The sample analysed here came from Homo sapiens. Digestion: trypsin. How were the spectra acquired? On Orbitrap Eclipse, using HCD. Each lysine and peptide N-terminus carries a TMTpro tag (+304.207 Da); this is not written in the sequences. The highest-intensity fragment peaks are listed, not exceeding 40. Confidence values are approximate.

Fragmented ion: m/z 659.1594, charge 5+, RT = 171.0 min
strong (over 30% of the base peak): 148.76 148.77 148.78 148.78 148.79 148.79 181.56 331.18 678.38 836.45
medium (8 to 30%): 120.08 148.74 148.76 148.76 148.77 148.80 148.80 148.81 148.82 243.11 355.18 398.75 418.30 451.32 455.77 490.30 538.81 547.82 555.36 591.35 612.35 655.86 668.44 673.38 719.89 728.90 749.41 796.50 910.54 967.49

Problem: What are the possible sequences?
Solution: LHIQNPSFSQINQLVSTIMSASTTTLR (0.99)

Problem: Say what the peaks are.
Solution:
490.30,y4+
591.35,y5+
678.38,y6+
749.41,y7+
836.45,y8+
967.49,y9+
418.30,b1+
555.36,b2+
668.44,b3+
796.50,b4+
398.75,b4++
910.54,b5+
455.77,b5++
547.82,b7++
728.90,b10++
331.18,y6-NH3++
538.81,b7-H2O++
612.35,b8-H2O++
655.86,b9-H2O++
719.89,b10-H2O++
243.11,QN internal
120.08,imm. F